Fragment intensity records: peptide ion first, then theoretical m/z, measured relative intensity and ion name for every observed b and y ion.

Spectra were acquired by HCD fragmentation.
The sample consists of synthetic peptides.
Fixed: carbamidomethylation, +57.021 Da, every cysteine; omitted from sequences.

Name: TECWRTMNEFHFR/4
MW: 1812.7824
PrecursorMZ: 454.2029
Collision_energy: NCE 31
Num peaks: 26
175.119 220 y1
230.127 440 y3++
231.098 220 b2
303.661 330 y4++
322.187 589 y2
368.182 30 y5++
391.128 10 b3
413.201 100 y9+++
425.204 100 y6++
459.246 999 y3
475.228 220 y10+++
490.724 50 y7++
528.571 809 y11+++
540.224 10 b8++
541.248 60 y8++
571.586 140 y12+++
606.315 529 y4
619.298 190 y9++
712.338 410 y10++
733.309 30 b5
735.357 200 y5
792.353 110 y11++
820.343 10 b12++
849.400 260 y6
1079.440 20 b8
1081.488 20 y8

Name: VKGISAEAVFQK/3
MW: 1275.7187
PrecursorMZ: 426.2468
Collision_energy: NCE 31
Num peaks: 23
147.113 160 y1
211.624 20 y3++
228.171 80 b2
261.158 90 y4++
275.171 260 y2
278.676 20 b6++
285.192 40 b3
296.676 20 y5++
343.198 50 b7++
398.276 40 b4
422.240 999 y3
428.250 10 b9++
521.308 480 y4
525.285 110 y10++
556.345 240 b6
589.332 100 y11++
592.345 579 y5
685.388 210 b7
721.388 160 y6
756.425 160 b8
792.425 30 y7
855.493 10 b9
879.457 30 y8

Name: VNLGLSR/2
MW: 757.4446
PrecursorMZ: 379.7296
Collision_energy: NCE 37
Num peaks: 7
175.119 509 y1
214.119 490 b2
262.151 260 y2
375.235 200 y3
432.257 999 y4
545.341 609 y5
659.383 410 y6

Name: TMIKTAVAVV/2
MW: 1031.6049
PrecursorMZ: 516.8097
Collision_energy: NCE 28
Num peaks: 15
118.086 230 y1
217.155 190 y2
233.095 120 b2
288.192 10 y3
346.180 30 b3
373.217 40 b7++
408.736 120 b8++
474.274 20 b4
575.322 20 b5
646.359 60 b6
687.440 40 y7
745.428 190 b7
800.524 90 y8
816.465 999 b8
915.533 170 b9

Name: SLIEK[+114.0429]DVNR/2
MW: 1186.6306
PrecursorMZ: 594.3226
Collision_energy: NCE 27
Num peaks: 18
175.119 60 y1
201.123 480 b2
289.162 120 y2
314.207 160 b3
373.201 50 y5++
388.230 90 y3
437.723 140 y6++
443.250 50 b4
494.265 869 y7++
503.257 280 y4
550.807 60 y8++
685.388 40 b5
745.395 480 y5
800.415 20 b6
874.438 999 y6
899.483 30 b7
987.522 629 y7
1013.526 20 b8

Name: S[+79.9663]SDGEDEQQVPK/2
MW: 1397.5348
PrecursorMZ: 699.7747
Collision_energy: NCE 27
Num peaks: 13
147.113 60 y1
244.166 999 y2
255.038 30 b2
343.234 130 y3
427.086 10 b4
471.293 60 y4
599.351 80 y5
728.394 100 y6
843.421 250 y7
972.463 40 y8
1029.485 140 y9
1144.512 50 y10
1155.384 30 b10